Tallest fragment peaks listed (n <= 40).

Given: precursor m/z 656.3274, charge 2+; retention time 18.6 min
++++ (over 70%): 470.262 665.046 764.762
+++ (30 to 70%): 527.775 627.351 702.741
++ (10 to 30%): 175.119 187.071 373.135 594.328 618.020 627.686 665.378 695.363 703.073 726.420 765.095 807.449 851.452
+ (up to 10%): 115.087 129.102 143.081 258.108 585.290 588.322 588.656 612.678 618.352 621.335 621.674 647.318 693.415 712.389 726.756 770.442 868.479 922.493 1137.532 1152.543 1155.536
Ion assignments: {"a2": 115.09, "b2": 143.08, "y1": 175.12, "b3": 258.11, "b4": 373.14, "y8(2+)": 470.26, "y9(2+)": 527.78, "y10(2+)": 585.29, "prec-H2O(2+)": 647.32, "y5-NH3": 695.36, "y5": 712.39, "y7-NH3": 851.45, "y7": 868.48, "y8-NH3": 922.49, "b11": 1137.53, "y10-NH3": 1152.54}
Best hit: AADDAGVFYARR 0.99
Calculated mass: 1310.6367 Da; Matched intensity: 37%; Cleavages seen: 6 of 11; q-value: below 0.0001; Taxon: Akkermansia muciniphila; Measured neutral mass: 1310.640 Da

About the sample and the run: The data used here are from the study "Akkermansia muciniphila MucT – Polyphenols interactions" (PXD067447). Species sampled: Akkermansia muciniphila ATCC BAA-835. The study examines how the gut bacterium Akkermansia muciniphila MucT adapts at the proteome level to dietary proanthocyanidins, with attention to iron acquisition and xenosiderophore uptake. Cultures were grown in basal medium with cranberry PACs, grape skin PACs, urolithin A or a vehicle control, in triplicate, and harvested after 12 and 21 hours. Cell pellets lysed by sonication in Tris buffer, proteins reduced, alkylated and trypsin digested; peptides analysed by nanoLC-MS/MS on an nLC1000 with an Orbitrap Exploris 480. For digestion, trypsin was used. MS2 spectra: HCD, acquired on Orbitrap Exploris 480.